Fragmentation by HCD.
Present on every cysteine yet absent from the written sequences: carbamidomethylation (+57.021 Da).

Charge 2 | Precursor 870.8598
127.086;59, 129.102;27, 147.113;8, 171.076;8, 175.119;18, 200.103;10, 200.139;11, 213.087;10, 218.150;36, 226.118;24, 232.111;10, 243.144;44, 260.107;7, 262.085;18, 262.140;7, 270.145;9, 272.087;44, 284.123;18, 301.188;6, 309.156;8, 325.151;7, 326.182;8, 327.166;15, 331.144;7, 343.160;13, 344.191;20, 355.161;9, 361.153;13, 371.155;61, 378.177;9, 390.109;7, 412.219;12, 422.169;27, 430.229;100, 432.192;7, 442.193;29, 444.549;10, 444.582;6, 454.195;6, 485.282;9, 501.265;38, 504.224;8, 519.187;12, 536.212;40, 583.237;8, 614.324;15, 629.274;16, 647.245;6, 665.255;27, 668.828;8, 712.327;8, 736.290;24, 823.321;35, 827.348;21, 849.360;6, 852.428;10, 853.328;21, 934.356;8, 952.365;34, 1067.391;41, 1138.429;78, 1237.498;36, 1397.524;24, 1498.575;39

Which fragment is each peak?
129.102 is y1-H2O | 147.113 is y1 | 226.118 is b2-NH3 | 232.111 is internal CV-CO | 243.144 is b2 | 260.107 is internal CV | 262.085 is internal TC | 262.140 is y2 | 326.182 is b3-H2O | 327.166 is b3-NH3 | 331.144 is internal CVA | 344.191 is b3 | 361.153 is internal TCV | 390.109 is internal NCD | 422.169 is y3 | 432.192 is internal TCVA | 504.224 is b4 | 519.187 is y4-NH3 | 536.212 is y4 | 647.245 is y5-H2O | 665.255 is y5 | 736.290 is y6 | 823.321 is y7 | 934.356 is y8-H2O | 952.365 is y8 | 1067.391 is y9 | 1138.429 is y10 | 1237.498 is y11 | 1397.524 is y12 | 1498.575 is y13

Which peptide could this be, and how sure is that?
(carb)-AKTCVADESAENCDK (confidence 0.95)